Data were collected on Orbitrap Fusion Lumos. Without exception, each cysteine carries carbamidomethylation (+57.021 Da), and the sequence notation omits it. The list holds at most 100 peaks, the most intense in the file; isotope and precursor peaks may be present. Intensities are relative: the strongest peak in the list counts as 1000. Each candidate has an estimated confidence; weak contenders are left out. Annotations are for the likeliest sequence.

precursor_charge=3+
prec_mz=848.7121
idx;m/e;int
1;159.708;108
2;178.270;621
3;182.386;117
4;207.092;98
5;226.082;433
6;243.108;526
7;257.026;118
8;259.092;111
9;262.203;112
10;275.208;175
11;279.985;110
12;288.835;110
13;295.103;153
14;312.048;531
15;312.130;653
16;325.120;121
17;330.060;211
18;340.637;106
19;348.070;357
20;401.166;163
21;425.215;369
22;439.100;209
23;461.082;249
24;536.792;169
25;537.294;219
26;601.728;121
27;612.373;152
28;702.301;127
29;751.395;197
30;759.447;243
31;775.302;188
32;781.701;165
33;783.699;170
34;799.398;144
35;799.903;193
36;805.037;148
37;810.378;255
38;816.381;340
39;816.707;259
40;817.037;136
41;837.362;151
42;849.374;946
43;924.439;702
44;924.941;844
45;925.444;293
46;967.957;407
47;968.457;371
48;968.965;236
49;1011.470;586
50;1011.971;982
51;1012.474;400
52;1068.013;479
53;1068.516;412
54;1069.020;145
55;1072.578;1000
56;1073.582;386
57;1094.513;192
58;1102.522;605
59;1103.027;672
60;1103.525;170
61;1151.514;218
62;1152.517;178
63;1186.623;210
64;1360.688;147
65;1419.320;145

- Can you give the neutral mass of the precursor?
  Neutral mass = 3 × (m/z − 1.00728) = 2543.114 Da.

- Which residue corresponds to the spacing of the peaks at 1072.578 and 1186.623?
  That is a gap of 114.045, so it matches asparagine (N) (residue mass 114.043).

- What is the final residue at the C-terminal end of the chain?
  K, lysine.

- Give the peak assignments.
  [(226.082, "b2-NH3"), (243.108, "b2"), (275.208, "y2"), (312.130, "b3-H3PO4"), (401.166, "int SPSE"), (425.215, "b4-H3PO4"), (536.792, "y9^2"), (537.294, "y9^2 M+1"), (759.447, "y6"), (924.439, "y17^2"), (924.941, "y17^2 M+1"), (925.444, "y17^2 M+2"), (967.957, "y18^2"), (968.457, "y18^2 M+1"), (968.965, "y18^2 M+2"), (1011.470, "y19^2"), (1011.971, "y19^2 M+1"), (1012.474, "y19^2 M+2"), (1068.013, "y20^2"), (1068.516, "y20^2 M+1"), (1069.020, "y20^2 M+2"), (1072.578, "y9"), (1073.582, "y9 M+1"), (1102.522, "y21-H3PO4^2"), (1103.027, "y21-H3PO4^2 M+1"), (1103.525, "y21-H3PO4^2 M+2"), (1151.514, "y21^2"), (1186.623, "y10"), (1360.688, "y12")]

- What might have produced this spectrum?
  NQS(+79.97)LSSPSESSSSNPTDFSHIKK
Probability: 0.98

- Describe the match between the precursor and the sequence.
  Calculation gives m/z 848.7132, hence an error of -1.3 ppm.

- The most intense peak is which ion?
  Peak at m/z 1072.578, assigned y9: the last 9 residues (PTDFSHIKK), charge 1+.

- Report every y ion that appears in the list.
  y2, y6, y9, y10, y12, y17, y18, y19, y20 and y21.

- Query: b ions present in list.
  b2.